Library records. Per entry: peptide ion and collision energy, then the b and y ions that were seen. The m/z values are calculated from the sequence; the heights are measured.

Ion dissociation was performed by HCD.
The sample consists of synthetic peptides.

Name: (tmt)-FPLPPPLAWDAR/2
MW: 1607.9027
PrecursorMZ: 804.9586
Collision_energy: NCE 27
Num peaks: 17
175.119 4 y1
246.156 52 y2
361.183 1 y3
377.239 100 b1
463.248 1 y8^2
474.291 4 b2
511.775 9 y9^2
587.375 35 b3
616.843 1 y11^2
684.428 2 b4
828.436 1 y7
925.489 2 y8
1022.542 17 y9
1062.655 1 b8
1135.626 1 y10
1232.679 32 y11
1363.761 6 b10

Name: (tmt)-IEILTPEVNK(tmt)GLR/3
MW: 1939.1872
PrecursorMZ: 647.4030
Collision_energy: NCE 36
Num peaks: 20
175.119 50 y1
343.254 42 b1
345.224 9 y3
351.745 11 y4^2
458.301 100 y6^2
472.297 64 b2
571.348 78 y8^2
585.381 68 b3
621.872 28 y9^2
678.414 41 y10^2
698.465 58 b4
734.956 39 y11^2
798.492 21 b10^2
827.003 17 b11^2
883.545 33 b12^2
915.594 12 y6
1025.608 16 b7
1124.676 11 b8
1141.689 45 y8
1242.737 17 y9

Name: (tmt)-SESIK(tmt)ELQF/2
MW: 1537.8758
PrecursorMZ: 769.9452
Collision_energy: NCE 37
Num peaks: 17
166.086 4 y1
294.145 3 y2
317.202 15 b1
446.245 32 b2
502.313 24 b5^2
533.277 40 b3
566.834 100 b6^2
623.376 59 b7^2
646.361 32 b4
687.406 59 b8^2
893.529 21 y5
1003.619 5 b5
1006.613 7 y6
1093.646 12 y7
1132.661 8 b6
1222.688 7 y8
1245.745 3 b7

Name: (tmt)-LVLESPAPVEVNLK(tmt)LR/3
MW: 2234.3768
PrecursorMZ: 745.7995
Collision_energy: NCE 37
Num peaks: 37
175.119 25 y1
288.203 6 y2
323.234 1 y3^2
343.254 70 b1
379.776 4 y4^2
436.798 3 y5^2
442.323 65 b2
486.332 34 y6^2
550.853 6 y7^2
555.407 42 b3
600.387 3 y8^2
645.461 7 y3
648.914 100 y9^2
684.449 79 b4
732.959 49 y11^2
758.545 7 y4
771.481 76 b5
776.475 42 y12^2
840.996 17 y13^2
868.534 4 b6
872.588 18 y5
897.538 27 y14^2
939.571 58 b7
947.072 21 y15^2
971.656 17 y6
974.598 6 b14^2
1031.140 8 b15^2
1100.699 23 y7
1135.692 3 b9
1199.767 10 y8
1264.735 7 b10
1296.820 48 y9
1367.857 10 y10
1464.910 24 y11
1551.942 8 y12
1680.985 4 y13
1794.069 1 y14

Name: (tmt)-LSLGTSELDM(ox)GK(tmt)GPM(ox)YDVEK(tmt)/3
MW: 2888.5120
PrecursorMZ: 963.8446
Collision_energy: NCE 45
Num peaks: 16
343.254 91 b1
376.276 82 y1
430.286 100 b2
505.318 41 y2
543.370 35 b3
600.392 39 b4
604.387 73 y3
701.440 27 b5
719.414 21 y4
788.472 24 b6
882.477 19 y5
917.514 48 b7
930.468 6 y12^2
1030.598 16 b8
1145.625 47 b9
1230.624 4 y18^2

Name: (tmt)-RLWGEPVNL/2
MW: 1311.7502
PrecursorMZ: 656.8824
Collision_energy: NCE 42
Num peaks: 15
132.102 5 y1
246.145 9 y2
371.732 10 b4^2
386.271 14 b1
436.253 45 b5^2
442.266 3 y4
484.779 100 b6^2
499.355 2 b2
534.314 13 b7^2
591.335 11 b8^2
685.435 2 b3
742.456 8 b4
871.499 27 b5
968.552 3 b6
1067.620 3 b7

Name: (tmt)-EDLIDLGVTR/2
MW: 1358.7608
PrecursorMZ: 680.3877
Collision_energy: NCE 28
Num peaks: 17
175.119 11 y1
276.167 1 y2
359.213 8 b1
432.257 2 y4
474.240 26 b2
545.341 100 y5
587.324 5 b3
660.367 3 y6
700.408 5 b4
773.452 3 y7
815.435 66 b5
886.536 13 y8
928.519 3 b6
985.540 4 b7
1001.563 4 y9
1084.609 4 b8
1185.656 3 b9

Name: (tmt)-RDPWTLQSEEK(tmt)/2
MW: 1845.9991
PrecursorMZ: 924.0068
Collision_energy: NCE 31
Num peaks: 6
376.276 29 y1
386.271 14 b1
501.298 100 b2
505.318 29 y2
721.393 14 y4
1346.715 100 y9

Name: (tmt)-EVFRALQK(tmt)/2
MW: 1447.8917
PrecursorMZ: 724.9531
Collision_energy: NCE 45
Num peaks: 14
359.213 100 b1
376.276 93 y1
381.229 7 b4^2
458.281 66 b2
496.316 4 y6^2
504.334 21 y2
545.850 8 y7^2
605.350 38 b3
617.418 18 y3
688.456 24 y4
761.451 18 b4
832.488 7 b5
945.572 14 b6
1073.630 16 b7

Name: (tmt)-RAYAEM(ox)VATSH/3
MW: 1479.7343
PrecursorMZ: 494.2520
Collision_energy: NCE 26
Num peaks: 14
156.077 100 y1
243.109 22 y2
310.690 1 b3^2
344.156 6 y3
346.208 2 b4^2
410.729 12 b5^2
415.194 5 y4
484.247 15 b6^2
514.262 4 y5
533.781 15 b7^2
569.300 27 b8^2
619.824 39 b9^2
661.297 2 y6
663.340 50 b10^2

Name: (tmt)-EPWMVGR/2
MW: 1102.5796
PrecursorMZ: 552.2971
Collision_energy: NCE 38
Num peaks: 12
175.119 38 y1
232.140 7 y2
359.213 66 b1
373.194 3 y6^2
456.266 7 b2
462.249 8 y4
642.345 35 b3
648.329 7 y5
745.381 100 y6
773.385 38 b4
872.454 9 b5
929.475 7 b6